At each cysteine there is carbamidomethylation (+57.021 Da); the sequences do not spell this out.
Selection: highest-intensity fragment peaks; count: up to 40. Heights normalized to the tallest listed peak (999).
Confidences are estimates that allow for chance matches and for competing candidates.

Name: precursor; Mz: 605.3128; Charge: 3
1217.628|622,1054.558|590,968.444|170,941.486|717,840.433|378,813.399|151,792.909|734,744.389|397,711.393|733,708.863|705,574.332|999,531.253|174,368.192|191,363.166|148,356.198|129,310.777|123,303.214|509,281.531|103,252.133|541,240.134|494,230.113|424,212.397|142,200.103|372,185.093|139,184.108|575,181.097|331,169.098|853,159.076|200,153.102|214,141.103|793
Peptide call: AGTPAAQYLTEHGVDRK
Reliability: very strong
Mods: none
Calculated mass: 1812.9119 Da
Precursor error: +2.6 ppm
Bonds covered: 10 of 16
Stretches of unproven order: A1-T3, A6-Q7, G13-D15, R16-K17
Peak annotations: 141.103 internal PA-CO; 159.076 internal GT; 169.098 internal PA; 200.103 internal AQ; 230.113 b3; 240.134 internal PAA; 303.214 y2; 356.198 y6(2+); 363.166 internal AQY; 368.192 internal PAAQ; 531.253 internal PAAQY; 574.332 y5; 708.863 y12(2+); 711.393 y6; 744.389 y13(2+); 792.909 y14(2+); 840.433 y7; 941.486 y8; 1054.558 y9; 1217.628 y10

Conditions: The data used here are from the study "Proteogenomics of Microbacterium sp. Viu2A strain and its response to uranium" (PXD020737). The sample was obtained from Microbacterium sp. Experimental condition: strain: Viu2A. Peptides were produced with trypsin as the protease. The experiment used Q Exactive HF as its mass spectrometer.